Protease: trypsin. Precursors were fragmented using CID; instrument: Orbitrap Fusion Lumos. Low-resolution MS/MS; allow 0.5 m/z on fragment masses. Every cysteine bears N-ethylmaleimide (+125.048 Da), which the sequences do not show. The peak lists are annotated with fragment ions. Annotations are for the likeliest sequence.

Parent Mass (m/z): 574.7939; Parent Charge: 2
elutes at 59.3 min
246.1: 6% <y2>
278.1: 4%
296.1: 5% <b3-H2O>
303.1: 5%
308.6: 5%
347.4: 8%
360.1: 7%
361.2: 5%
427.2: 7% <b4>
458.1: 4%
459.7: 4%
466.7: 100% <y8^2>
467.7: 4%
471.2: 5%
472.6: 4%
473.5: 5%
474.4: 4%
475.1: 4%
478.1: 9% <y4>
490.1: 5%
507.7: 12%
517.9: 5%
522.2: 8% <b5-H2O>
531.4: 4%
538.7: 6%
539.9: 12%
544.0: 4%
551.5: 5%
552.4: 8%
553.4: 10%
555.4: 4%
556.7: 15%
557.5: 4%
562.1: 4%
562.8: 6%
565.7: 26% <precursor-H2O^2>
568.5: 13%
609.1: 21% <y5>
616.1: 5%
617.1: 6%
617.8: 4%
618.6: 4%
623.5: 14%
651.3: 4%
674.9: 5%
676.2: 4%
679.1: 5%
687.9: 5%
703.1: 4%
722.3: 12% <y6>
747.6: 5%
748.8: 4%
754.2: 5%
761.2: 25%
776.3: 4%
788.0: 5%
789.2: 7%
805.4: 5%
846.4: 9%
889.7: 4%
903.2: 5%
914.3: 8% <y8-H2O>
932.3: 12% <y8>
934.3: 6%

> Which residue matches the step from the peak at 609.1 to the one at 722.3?
The gap is 113.2, which matches leucine or isoleucine (L/I), residue mass 113.1.

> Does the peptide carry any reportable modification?
No modification to report.

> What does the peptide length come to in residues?
The peptide has 10 residues.

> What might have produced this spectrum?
{"DTPIIMMTAR": 0.99}

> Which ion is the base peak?
mz=466.7; ion=y8^2; description=the last 8 residues (PIIMMTAR), charge 2+